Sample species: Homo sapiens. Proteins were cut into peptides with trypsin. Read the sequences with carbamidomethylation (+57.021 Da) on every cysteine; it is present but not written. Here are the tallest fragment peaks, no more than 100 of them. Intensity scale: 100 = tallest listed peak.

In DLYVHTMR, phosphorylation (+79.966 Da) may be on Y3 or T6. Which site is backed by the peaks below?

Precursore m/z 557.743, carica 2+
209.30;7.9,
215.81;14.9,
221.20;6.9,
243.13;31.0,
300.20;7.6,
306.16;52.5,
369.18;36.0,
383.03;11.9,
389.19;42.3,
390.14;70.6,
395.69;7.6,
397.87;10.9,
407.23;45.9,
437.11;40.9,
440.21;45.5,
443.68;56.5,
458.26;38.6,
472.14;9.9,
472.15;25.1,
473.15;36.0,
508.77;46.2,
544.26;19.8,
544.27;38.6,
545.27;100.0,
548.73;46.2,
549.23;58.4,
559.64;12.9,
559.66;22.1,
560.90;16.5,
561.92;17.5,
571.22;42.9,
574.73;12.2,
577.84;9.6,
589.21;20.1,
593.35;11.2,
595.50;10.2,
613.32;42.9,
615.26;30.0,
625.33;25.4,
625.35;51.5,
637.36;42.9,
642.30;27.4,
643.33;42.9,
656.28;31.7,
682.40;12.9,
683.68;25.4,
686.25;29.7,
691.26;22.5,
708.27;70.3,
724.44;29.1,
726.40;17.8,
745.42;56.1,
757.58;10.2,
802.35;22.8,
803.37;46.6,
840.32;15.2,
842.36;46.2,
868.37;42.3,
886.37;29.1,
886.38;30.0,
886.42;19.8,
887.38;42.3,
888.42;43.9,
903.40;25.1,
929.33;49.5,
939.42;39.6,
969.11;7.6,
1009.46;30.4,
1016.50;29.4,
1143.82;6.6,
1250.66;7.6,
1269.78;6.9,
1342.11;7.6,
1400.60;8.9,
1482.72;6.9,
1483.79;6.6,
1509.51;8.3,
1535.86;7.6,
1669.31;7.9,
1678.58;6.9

Supporting ion data: b4 at 571.22, y5 at 643.33 and b5 at 708.27. Fit: Y3, not T6. The site turns out to be Y3: DLY(+79.97)VHTMR.

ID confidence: secure, 99%
Matched peaks:
- y2, 306.16
- y4, 544.27
- y5, 643.33
- y6, 886.37
- y6++, 443.68
- b3, 472.14
- b4, 571.22
- b5, 708.27
- y3-H2O, 389.19
- y5-H2O, 625.33
- y6-H2O, 868.37
- precursor-H2O++, 548.73
- precursor-NH3++, 549.23